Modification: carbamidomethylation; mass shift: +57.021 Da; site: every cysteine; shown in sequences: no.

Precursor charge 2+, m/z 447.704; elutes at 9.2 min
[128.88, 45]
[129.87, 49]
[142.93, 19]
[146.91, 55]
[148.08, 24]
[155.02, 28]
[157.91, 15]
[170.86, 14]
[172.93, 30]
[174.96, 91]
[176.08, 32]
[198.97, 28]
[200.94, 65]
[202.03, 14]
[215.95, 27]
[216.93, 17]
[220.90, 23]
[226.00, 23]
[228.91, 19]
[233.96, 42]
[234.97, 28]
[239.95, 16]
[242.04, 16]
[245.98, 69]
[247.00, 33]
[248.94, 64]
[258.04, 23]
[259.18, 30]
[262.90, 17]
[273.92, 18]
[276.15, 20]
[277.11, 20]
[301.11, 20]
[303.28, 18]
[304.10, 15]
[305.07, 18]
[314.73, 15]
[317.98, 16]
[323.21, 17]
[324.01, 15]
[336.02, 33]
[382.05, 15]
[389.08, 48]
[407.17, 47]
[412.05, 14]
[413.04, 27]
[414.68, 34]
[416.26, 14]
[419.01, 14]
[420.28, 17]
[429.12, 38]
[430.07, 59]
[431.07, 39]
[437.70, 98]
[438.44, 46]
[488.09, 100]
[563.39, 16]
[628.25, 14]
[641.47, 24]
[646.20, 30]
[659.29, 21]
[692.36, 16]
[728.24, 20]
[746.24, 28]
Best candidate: (-17.03)-QHSAPKDE
Confidence: 98%
Could also be: n/a
Intensity explained: 20%; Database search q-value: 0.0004; From protein: Sensor protein PhoQ (phoQ, P23837); Protein positions: 479-486; Protein's organism: Escherichia coli; Residues the ladder does not order: Q1-H2, P5-K6, D7-E8
Assigned peaks: 262.90 (y2), 488.09 (y4), 646.20 (y6), 248.94 (b2), 336.02 (b3), 407.17 (b4), 628.25 (y6-H2O), 317.98 (b3-H2O), 220.90 (a2), 438.44 (parent-H2O^2+)

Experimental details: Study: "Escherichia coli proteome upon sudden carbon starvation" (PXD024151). Sample origin: Escherichia coli. Sample details: material: cells. Proteins were cut into peptides with trypsin. The instrument in this experiment was LTQ Orbitrap Elite; ions were fragmented by CID. Low-resolution MS/MS; allow 0.5 m/z on fragment masses.